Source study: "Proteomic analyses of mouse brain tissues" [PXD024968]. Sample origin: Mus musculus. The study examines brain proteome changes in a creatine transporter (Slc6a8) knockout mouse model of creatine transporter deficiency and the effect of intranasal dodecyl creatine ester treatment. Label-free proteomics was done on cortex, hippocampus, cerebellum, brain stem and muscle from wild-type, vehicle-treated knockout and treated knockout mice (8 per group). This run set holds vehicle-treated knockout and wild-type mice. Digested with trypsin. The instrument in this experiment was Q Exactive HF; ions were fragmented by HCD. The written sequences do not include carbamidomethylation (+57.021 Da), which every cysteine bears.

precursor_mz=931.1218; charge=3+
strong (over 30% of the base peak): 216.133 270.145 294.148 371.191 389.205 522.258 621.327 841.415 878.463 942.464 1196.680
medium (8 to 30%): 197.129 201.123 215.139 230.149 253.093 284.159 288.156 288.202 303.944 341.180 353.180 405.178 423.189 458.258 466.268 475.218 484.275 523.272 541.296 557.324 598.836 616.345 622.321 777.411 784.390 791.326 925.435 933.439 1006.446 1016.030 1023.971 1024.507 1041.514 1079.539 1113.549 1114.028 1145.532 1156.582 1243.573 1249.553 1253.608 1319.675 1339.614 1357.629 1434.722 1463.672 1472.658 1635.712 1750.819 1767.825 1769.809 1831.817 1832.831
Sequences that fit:
#1 SSITLGWSKPVYDGGSDVTGYVVEM(ox)K (almost certain, 99%)
Chemical formula: C124H191N29O42S
Precursor mass error: +0.5 ppm
Matched intensity: 71%
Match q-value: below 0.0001
Source protein: Titin (Ttn, A2ASS6)
Species: Mus musculus
Observed mass: 2790.344 Da
Peak assignments: 197.129 int(PV), 201.123 int(SI), 215.139 int(IT), 216.133 int(SK), 230.149 y2-CH4SO, 270.145 b3-H2O, 288.156 b3, 294.148 y2, 371.191 b4-H2O, 389.205 b4, 405.178 y3-H2O, 423.189 y3, 458.258 y4-CH4SO, 475.218 int(PVYD), 484.275 b5-H2O, 522.258 y4, 541.296 b6-H2O, 557.324 y5-CH4SO, 621.327 y5, 777.411 y7-CH4SO, 784.390 y6, 841.415 y7, 878.463 y8-CH4SO, 925.435 b18++, 942.464 y8, 1023.971 y19++, 1024.507 y9-NH3, 1041.514 y9, 1145.532 y21++, 1243.573 y11, 1319.675 b12, 1339.614 y13-H2O, 1357.629 y13, 1434.722 b13, 1472.658 y14, 1635.712 y15, 1750.819 b17, 1831.817 y17, 1832.831 y17 isotope